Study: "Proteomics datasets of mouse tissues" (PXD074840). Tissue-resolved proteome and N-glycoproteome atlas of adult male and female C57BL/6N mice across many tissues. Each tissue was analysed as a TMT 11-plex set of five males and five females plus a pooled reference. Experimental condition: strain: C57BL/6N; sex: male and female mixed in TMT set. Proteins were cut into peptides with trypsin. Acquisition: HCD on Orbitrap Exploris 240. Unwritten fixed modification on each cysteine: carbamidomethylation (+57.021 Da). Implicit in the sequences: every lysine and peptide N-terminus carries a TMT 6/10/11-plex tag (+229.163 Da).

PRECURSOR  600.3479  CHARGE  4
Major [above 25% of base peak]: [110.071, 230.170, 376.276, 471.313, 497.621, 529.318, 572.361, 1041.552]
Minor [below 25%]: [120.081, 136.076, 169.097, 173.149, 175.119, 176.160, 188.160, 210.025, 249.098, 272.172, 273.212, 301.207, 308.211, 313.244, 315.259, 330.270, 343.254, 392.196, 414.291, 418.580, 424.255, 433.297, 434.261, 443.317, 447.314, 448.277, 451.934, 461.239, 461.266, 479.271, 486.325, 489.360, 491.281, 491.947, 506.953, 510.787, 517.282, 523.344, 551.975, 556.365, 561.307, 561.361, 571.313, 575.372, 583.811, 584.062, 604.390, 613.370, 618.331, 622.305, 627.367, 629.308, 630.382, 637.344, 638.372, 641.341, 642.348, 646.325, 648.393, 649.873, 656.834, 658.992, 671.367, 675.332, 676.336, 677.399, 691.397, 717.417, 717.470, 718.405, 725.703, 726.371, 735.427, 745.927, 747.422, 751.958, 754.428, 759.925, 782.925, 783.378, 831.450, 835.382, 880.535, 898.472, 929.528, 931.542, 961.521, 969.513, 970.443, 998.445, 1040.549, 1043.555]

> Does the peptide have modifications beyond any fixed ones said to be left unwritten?
No reportable modification.

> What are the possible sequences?
ASEEHLKQHYIDLK, confident, 99%

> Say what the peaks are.
y_1 = 376.276, y_2 = 489.360, y_3 = 604.390, y_4 = 717.470, y_5 = 880.535, y_8(2+) = 751.958, b_1 = 301.207, b_3 = 517.282, b_4 = 646.325, b_5 = 783.378, b_5(2+) = 392.196, b_7(2+) = 627.367, b_7(3+) = 418.580, b_8(2+) = 691.397, b_8(3+) = 461.266, b_9(2+) = 759.925, b_9(3+) = 506.953, b_10(3+) = 561.307, b_12(3+) = 637.344, a_1 = 273.212, a_4 = 618.331, imm(H) = 110.071, imm(Y) = 136.076, cleaved tag = 230.170

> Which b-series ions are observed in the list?
b1, b3, b4, b5, b7, b8, b9, b10 and b12.